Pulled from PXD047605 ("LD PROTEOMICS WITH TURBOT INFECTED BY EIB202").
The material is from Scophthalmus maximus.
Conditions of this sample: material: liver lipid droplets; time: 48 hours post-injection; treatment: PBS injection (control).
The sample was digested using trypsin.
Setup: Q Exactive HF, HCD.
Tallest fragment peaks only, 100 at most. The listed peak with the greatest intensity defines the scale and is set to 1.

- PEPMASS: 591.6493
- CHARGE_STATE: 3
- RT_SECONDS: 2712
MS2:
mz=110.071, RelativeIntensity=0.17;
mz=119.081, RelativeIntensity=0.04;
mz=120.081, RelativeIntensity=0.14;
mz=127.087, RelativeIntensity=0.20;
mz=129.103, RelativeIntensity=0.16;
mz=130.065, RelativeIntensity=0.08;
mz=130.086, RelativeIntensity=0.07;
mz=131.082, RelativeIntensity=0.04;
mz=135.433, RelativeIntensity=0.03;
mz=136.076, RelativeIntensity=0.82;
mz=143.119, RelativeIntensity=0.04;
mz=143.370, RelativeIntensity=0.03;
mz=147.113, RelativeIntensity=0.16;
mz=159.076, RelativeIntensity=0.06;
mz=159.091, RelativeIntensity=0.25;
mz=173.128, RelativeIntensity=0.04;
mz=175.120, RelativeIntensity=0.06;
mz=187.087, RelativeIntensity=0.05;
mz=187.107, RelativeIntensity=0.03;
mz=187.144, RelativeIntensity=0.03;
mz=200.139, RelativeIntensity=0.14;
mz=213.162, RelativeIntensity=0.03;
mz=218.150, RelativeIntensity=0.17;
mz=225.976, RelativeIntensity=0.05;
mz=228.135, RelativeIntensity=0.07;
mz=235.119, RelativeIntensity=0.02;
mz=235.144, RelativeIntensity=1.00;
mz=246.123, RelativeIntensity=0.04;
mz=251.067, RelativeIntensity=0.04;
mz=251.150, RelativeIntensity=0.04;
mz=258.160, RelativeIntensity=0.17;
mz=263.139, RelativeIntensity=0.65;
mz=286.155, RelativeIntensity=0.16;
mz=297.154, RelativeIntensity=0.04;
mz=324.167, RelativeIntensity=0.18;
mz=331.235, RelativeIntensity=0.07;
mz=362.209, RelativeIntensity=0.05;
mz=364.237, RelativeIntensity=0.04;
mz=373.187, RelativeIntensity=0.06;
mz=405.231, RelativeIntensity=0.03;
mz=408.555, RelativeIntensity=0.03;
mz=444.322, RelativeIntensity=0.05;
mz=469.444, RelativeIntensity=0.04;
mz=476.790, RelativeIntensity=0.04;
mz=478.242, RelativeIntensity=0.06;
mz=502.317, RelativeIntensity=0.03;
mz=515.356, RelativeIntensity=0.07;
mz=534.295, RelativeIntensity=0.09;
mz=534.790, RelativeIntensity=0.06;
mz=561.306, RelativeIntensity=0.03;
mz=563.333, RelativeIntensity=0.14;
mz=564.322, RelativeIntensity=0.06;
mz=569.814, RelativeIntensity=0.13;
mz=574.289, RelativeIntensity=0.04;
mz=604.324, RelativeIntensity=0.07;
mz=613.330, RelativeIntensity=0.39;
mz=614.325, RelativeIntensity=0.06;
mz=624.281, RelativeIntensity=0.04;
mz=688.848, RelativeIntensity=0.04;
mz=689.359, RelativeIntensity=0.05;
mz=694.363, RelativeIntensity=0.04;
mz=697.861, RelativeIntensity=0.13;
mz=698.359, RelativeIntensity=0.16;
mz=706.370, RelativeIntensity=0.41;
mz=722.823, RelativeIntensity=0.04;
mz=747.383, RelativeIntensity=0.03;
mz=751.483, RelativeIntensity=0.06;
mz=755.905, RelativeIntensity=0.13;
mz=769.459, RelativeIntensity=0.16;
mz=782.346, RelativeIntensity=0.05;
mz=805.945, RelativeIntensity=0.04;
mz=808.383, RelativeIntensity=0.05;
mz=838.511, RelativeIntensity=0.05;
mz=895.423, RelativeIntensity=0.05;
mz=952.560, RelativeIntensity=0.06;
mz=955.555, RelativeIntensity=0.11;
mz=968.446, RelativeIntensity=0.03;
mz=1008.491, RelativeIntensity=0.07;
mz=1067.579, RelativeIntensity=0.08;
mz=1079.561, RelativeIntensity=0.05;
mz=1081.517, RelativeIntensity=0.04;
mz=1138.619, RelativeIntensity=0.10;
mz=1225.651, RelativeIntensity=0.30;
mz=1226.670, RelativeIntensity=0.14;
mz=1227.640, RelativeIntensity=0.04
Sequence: YVVWSADNSHVALLAK, high
Mods: none
Matched intensity: 67%
Bonds covered: 13 of 15
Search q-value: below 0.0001
Residues the ladder does not order: Y1-V2, H10-V11
Peaks accounted for:
235.14	a2
136.08	imm. Y
263.14	b2
613.33	y12^2
1225.65	y12
159.09	imm. W
324.17	internal-SHV
218.15	y2
258.16	internal-VW-CO
110.07	imm. H
147.11	y1
286.16	internal-VW
129.10	y1-H2O
698.36	y13-NH3^2 13C
200.14	y2-H2O
755.91	y14^2
569.81	y11^2
697.86	y13-NH3^2
1138.62	y11
534.30	y10^2
1067.58	y10
331.24	y3
515.36	y5
130.09	y1-NH3
604.32	y12-H2O^2
952.56	y9
751.48	y7
373.19	internal-VWS
159.08	internal-SA
362.21	b3
444.32	y4
838.51	y8
131.08	internal-SA-CO
747.38	y14-NH3^2
561.31	y11-NH3^2